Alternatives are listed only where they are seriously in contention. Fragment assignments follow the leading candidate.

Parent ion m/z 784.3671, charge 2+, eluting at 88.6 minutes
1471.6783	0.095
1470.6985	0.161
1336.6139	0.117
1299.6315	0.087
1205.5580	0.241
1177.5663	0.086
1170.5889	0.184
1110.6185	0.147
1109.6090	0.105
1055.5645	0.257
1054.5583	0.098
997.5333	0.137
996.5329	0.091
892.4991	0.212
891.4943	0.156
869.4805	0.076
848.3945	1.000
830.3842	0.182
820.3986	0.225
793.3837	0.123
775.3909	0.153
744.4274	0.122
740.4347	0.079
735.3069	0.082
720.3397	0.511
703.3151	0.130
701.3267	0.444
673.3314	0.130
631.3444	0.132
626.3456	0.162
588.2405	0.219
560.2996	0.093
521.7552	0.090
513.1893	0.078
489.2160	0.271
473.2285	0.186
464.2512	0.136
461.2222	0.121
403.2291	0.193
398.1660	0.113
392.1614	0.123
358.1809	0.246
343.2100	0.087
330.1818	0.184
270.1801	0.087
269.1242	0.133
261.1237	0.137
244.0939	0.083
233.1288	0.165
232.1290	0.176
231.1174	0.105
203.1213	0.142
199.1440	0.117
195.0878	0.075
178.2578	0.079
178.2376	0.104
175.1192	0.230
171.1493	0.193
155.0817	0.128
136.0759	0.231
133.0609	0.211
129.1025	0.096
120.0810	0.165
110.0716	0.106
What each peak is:
110.0716 immonium H
120.0810 immonium F
133.0609 y1
136.0759 immonium Y
195.0878 b2
232.1290 y2
392.1614 int PYM
473.2285 b8++
489.2160 int PPYM
521.7552 b9++
588.2405 b5
673.3314 a6
701.3267 b6
703.3151 y6-NH3
720.3397 y6
820.3986 a7
830.3842 b7-H2O
848.3945 b7
1177.5663 a10
1205.5580 b10
1336.6139 b11
Call: HGYTEIFPPYMVN (99%)
Modifications: none | Formula: C74H102N16O20S | Calculated mass: 1566.7177 Da | Error: +1.2 ppm | Share of listed intensity explained: 46% | Precursor neutral mass: 1566.720 Da | Specificity: one end was not made by the enzyme

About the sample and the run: Sample source (organism): Moorella thermoacetica ATCC 39073. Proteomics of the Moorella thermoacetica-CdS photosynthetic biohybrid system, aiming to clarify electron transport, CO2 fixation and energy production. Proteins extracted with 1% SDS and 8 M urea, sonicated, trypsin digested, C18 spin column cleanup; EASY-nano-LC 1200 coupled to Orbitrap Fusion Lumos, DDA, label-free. Experimental condition: strain: ATCC 39073. The enzyme used for digestion was trypsin. Spectra from Orbitrap Fusion Lumos, fragmentation method HCD.